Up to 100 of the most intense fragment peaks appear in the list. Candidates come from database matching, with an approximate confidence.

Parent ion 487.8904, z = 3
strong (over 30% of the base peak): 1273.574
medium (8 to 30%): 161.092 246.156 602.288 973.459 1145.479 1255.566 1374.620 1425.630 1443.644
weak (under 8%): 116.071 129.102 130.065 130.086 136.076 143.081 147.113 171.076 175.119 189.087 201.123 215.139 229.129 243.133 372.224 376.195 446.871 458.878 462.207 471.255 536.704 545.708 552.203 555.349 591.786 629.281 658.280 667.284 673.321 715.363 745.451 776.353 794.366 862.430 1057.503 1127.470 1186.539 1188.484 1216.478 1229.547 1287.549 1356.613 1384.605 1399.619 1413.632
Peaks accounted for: 129.102 -> y1-H2O+, 130.086 -> y1-NH3+, 143.081 -> int(AA), 147.113 -> y1+, 161.092 -> a2+, 171.076 -> b2-H2O+, 189.087 -> b2+, 458.878 -> y13+++, 1186.539 -> y11+, 1188.484 -> a12+, 1216.478 -> b12+, 1255.566 -> y12-H2O+, 1273.574 -> y12+, 1356.613 -> y13-H2O+, 1374.620 -> y13+
Leading candidate: STSESTAALGC(cam)LVK plus a calcium ion in place of two protons (+37.947 Da), site not determined, probability 40%

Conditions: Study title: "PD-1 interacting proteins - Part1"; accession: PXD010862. Taxonomy: Mus musculus. The sample: material: CD4+ effector T cells; extract: Strep-Tactin affinity purification of PD-1 complexes. The enzyme used for digestion was trypsin. The instrument used was Orbitrap Fusion Lumos. Where isotope peaks gave a fragment's charge, it was converted to its singly charged m/z.